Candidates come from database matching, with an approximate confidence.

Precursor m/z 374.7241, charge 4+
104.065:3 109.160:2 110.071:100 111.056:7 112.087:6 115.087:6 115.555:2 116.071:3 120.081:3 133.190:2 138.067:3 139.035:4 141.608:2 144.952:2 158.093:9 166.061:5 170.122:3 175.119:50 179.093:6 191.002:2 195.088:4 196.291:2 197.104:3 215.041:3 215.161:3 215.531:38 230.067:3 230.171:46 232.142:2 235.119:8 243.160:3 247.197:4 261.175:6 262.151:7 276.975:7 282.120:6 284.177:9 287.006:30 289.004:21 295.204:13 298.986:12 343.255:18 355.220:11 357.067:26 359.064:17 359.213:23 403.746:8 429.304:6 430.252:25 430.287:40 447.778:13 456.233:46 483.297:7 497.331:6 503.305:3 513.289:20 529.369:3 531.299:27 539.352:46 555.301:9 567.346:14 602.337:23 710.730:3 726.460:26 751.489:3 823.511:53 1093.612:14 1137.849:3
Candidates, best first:
1) [TMT6plex]-EATAAPHGK[TMT6plex]R (prob. 99%)
Modifications: a TMT 6/10/11-plex tag on the N-terminus and a TMT 6/10/11-plex tag on K9
Molecular formula: C59[13C]8H112N18[15N]2O18
Calculated mass: 1494.8673 Da
Precursor mass error: +0.0 ppm
Explained intensity: 50%
Protein match: Ubiquitin carboxyl-terminal hydrolase 36 (USP36, Q9P275)
Location: 835-844
Stretches of unproven order: G8-K9
Peak labels: 110.071 is imm. H, 823.511 is y5, 175.119 is y1, 230.171 is cleaved tag, 531.299 is b3, 726.460 is y4, 430.252 is b2, 602.337 is b4, 359.213 is b1, 513.289 is b3-H2O, 295.204 is y3(2+), 447.778 is y6(2+), 355.220 is y4-NH3(2+), 158.093 is y1-NH3, 403.746 is y5-NH3(2+), 235.119 is int(PH), 483.297 is y7(2+), 112.087 is imm. R-NH3, 195.088 is int(HG), 503.305 is a3

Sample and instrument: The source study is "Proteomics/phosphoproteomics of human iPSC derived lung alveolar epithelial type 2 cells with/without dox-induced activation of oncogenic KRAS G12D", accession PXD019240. The sample analysed here came from Homo sapiens. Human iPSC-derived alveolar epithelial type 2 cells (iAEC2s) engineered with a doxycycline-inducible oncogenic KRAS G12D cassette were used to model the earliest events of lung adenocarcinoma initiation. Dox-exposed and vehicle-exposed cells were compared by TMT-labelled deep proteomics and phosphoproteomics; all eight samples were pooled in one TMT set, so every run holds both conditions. Conditions of this sample: strain: iPSC line with NKX2-1 GFP and SFTPC tdTomato reporters; material: iPSC-derived alveolar epithelial type 2 cells; genotype: doxycycline-inducible KRAS G12D in AAVS1; extract: whole proteome; tmt mix: doxycycline vs vehicle. Protein digestion was performed with trypsin. Data acquired on Q Exactive HF-X. Charge deconvolution was applied to those fragments whose charge was readable.